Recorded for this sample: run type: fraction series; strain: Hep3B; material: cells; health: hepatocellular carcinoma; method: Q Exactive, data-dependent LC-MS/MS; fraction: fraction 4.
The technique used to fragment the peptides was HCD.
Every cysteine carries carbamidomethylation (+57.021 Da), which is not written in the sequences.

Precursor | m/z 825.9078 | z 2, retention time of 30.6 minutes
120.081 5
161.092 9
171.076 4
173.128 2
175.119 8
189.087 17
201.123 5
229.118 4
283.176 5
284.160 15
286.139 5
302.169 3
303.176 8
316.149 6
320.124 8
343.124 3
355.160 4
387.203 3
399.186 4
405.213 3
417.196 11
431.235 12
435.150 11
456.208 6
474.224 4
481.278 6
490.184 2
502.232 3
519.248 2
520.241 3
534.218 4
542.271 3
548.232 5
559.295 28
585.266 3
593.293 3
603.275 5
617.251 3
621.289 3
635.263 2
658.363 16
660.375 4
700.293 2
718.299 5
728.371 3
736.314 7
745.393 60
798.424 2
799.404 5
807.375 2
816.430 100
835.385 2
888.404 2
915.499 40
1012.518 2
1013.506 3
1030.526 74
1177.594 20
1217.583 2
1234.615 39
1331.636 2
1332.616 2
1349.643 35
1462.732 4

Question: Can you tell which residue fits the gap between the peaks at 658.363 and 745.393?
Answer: Gap 87.030: serine (S), residue mass 87.032.

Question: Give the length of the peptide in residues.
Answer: 15 residues long.

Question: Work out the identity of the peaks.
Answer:
  175.119 y1 +R
  303.176 y2 +Q
  431.235 y3 +Q
  559.295 y4 +Q
  658.363 y5 +V
  745.393 y6 +S
  816.430 y7 +A
  915.499 y8 +V
  1030.526 y9 +D
  1177.594 y10 +F
  1234.615 y11 +G
  1349.643 y12 +D
  1462.732 y13 +L
  189.087 b2 +TS
  302.169 b3 +L
  417.196 b4 +D
  474.224 b5 +G
  621.289 b6 +F
  736.314 b7 +D
  835.385 b8 +V
  542.271 y4-NH3
  728.371 y6-NH3
  798.424 y7-H2O
  799.404 y7-NH3
  1012.518 y9-H2O
  1013.506 y9-NH3
  1217.583 y11-NH3
  1332.616 y12-NH3
  171.076 b2-H2O
  284.160 b3-H2O
  399.186 b4-H2O
  456.208 b5-H2O
  603.275 b6-H2O
  718.299 b7-H2O
  888.404 b9-H2O
  161.092 a2
  593.293 a6
  173.128 internal SL-CO
  201.123 internal SL
  229.118 internal LD
  286.139 internal LDG
  316.149 internal SLD
  320.124 internal DGF
  435.150 internal DGFD
  120.081 imm. F

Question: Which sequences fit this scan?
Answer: TSLDGFDVASVQQQR 99%

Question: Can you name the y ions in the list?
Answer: y1, y2, y3, y4, y5, y6, y7, y8, y9, y10, y11, y12 and y13.